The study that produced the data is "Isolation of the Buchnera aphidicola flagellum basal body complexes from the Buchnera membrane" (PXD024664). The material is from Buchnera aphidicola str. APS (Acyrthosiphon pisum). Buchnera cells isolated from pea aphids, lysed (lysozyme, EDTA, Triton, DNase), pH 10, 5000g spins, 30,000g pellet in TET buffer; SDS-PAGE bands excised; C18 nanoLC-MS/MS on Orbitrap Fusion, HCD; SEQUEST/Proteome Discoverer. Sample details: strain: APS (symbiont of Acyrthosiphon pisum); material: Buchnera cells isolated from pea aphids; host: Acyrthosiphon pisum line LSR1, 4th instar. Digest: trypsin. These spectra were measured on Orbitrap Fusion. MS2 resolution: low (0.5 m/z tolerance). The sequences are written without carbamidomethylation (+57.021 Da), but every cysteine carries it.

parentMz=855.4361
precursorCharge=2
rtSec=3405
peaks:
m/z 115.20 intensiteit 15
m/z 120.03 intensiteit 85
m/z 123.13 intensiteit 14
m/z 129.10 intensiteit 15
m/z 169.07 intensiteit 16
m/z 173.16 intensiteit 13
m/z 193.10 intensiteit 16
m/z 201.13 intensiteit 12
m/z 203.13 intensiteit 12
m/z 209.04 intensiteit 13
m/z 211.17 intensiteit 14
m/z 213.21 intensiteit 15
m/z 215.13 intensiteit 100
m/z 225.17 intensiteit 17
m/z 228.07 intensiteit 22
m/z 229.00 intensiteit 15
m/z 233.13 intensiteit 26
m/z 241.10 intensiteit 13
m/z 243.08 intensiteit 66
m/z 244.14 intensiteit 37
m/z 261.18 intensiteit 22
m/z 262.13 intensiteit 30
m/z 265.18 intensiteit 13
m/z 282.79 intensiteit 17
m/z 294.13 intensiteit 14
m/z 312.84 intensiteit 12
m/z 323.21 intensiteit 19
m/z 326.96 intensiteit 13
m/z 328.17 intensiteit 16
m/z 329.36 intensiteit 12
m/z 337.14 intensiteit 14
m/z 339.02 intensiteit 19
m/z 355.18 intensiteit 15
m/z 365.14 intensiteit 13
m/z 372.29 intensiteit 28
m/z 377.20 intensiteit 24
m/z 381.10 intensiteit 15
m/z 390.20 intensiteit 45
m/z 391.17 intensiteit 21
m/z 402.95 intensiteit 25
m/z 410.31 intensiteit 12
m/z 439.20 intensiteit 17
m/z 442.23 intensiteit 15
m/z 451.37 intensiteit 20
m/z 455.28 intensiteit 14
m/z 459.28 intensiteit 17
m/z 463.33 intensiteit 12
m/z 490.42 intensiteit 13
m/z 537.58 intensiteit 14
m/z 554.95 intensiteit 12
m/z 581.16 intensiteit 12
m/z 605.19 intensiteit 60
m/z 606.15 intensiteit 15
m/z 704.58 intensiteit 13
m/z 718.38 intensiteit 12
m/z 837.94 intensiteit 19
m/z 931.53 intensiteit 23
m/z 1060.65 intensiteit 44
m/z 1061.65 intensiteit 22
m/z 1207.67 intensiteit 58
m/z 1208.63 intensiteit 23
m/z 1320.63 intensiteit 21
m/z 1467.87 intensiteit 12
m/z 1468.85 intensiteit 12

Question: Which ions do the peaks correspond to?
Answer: [(262.13, "y2 +DK"), (377.20, "y3 +D"), (490.42, "y4 +L"), (605.19, "y5 +D"), (704.58, "y6 +V"), (931.53, "y8 +NL"), (1060.65, "y9 +E"), (1207.67, "y10 +F"), (1320.63, "y11 +L"), (1467.87, "y12 +F"), (243.08, "b2 +EI"), (390.20, "b3 +F"), (129.10, "y1-H2O"), (225.17, "b2-H2O"), (372.29, "b3-H2O"), (215.13, "a2"), (120.03, "immonium F"), (606.15, "y5 M+1"), (1061.65, "y9 M+1"), (1208.63, "y10 M+1"), (1468.85, "y12 M+1")]

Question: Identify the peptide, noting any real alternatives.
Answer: EIFLFENLVDLDDK
Assignment confidence: 99%

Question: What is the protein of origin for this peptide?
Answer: Flagellar motor switch protein FliG (fliG, P57176), residues 232 to 245.

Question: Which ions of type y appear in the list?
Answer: y2, y3, y4, y5, y6, y8, y9, y10, y11 and y12.

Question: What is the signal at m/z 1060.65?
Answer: Ion: y9. m/z: 1060.65. Corresponds to the last 9 residues (ENLVDLDDK), charge 1+.

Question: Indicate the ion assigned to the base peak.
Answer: The peak at m/z 215.13 comes from a2, that is, the first 2 residues (EI), charge 1+, minus CO.